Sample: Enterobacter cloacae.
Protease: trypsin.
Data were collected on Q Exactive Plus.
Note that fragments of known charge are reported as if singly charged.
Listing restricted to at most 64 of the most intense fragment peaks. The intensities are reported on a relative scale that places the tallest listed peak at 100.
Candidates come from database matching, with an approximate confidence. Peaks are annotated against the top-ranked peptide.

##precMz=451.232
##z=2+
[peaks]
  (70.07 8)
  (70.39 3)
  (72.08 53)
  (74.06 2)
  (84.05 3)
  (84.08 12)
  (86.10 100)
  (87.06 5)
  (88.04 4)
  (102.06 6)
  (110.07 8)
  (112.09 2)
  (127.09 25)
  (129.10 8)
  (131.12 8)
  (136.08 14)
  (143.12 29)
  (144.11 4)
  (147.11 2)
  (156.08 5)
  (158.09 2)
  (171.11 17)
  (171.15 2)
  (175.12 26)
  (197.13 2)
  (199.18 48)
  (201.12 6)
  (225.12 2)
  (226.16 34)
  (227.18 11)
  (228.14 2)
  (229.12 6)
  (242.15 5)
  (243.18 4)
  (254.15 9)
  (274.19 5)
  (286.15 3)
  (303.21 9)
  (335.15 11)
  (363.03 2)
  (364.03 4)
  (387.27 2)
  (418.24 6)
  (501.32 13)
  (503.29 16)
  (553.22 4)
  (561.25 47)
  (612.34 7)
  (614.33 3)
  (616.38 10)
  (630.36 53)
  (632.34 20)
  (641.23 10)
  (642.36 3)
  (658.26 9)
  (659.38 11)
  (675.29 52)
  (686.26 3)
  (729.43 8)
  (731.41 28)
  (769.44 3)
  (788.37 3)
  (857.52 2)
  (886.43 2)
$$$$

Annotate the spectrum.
{"immonium L/I": 86.10, "y(5)": 675.29, "a(2)": 199.18, "y(4)": 561.25, "y(1)": 175.12, "y(2)": 335.15, "b(2)": 227.18, "y(5)-NH3": 658.26, "immonium P": 70.07, "immonium E": 102.06, "immonium N": 87.06, "y(6)": 788.37, "immonium E-H2O": 84.05, "y(1)-NH3": 158.09, "immonium R-NH3": 112.09}

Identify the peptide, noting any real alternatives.
LINPEC[Carbamidomethyl]R
Posterior probability: 0.98

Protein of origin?
tRNA threonylcarbamoyladenosine dehydratase (thiF_2, A0A157CIT7), residues 95 to 101; number of other genes with the same peptide: 4.

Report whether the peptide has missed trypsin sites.
The peptide contains none.